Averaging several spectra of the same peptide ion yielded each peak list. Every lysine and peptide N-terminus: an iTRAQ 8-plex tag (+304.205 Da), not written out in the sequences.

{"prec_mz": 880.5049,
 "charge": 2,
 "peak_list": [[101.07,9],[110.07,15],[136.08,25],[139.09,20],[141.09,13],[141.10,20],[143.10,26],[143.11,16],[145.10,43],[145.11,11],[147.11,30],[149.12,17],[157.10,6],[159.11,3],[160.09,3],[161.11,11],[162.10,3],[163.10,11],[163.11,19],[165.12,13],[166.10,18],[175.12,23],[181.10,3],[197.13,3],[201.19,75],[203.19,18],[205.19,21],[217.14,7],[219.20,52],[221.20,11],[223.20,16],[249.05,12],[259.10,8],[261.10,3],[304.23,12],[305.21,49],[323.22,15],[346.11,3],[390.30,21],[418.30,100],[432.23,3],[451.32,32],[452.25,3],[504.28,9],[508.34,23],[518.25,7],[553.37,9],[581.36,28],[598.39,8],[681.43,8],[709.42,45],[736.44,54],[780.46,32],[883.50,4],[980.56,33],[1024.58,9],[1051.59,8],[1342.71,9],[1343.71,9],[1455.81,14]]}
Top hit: IYQAPFPMGK - 0.99
Chemical formula: C69[13C]14H130N18[15N]2O19S
Protein match: Fumarate hydratase class I, anaerobic (fumB, P14407)
Protein's organism: Escherichia coli
Residues whose order the peaks leave open: P7-M8
What each peak is:
- 101.07: imm. Q
- 136.08: imm. Y
- 305.21: whole tag
- 390.30: a1
- 418.30: b1
- 451.32: y1
- 508.34: y2
- 553.37: a2
- 581.36: b2
- 681.43: a3
- 709.42: b3
- 736.44: y4
- 780.46: b4
- 883.50: y5
- 980.56: y6
- 1024.58: b6
- 1051.59: y7
- 1342.71: y9
- 1343.71: y9 isotope

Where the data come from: The sample is from Escherichia coli. The method of fragmentation was HCD.